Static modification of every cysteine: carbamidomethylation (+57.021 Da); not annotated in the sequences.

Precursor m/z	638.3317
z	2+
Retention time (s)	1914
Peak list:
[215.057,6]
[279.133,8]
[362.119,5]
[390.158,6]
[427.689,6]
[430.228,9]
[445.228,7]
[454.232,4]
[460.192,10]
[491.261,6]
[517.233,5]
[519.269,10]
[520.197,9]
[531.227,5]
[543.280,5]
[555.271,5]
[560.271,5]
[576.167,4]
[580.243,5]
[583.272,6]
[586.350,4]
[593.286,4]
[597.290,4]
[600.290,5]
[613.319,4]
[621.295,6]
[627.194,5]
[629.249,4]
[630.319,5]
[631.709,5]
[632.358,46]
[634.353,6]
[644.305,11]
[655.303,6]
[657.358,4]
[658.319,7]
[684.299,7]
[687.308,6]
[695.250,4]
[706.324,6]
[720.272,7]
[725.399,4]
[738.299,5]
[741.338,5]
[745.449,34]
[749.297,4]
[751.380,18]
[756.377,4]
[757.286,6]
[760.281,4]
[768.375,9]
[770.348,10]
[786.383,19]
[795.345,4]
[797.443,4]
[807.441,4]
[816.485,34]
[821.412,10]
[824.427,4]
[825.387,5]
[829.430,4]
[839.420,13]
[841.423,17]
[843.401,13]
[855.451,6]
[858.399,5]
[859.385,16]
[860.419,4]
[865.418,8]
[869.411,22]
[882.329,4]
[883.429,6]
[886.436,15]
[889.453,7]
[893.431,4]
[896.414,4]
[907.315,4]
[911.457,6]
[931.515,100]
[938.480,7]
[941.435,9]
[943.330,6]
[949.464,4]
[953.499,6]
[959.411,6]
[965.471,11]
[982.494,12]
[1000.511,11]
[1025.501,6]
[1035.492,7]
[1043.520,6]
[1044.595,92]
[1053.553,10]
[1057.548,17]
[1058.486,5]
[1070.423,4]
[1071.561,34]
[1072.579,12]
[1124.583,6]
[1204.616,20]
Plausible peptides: {"ACIDAILDGSIK": 0.99}
Theoretical neutral mass: 1274.6540 Da | Error: -4.1 ppm | Backbone bonds with an ion: 7 of 11 | Precursor neutral mass: 1274.649 Da
Peak identities: 519.269 = y5+, 632.358 = y6+, 745.449 = y7+, 816.485 = y8+, 931.515 = y9+, 1044.595 = y10+, 1204.616 = y11+, 460.192 = b4+, 531.227 = b5+, 644.305 = b6+

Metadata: Taxon: Phytophthora nicotianae. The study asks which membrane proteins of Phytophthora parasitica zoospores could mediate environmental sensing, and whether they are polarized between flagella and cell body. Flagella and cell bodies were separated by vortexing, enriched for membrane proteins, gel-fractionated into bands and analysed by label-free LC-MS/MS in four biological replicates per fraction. Sample details: material: zoospore cell body membrane fraction; time: zoospore stage; medium: V8 liquid medium, then 2% water agar for 7 days, zoospores released in water; extract: membrane-enriched (Mem-PER), SDS-PAGE gel band in-gel tryptic digest. Protein cleavage by trypsin. Mass spectrometer: timsTOF Pro.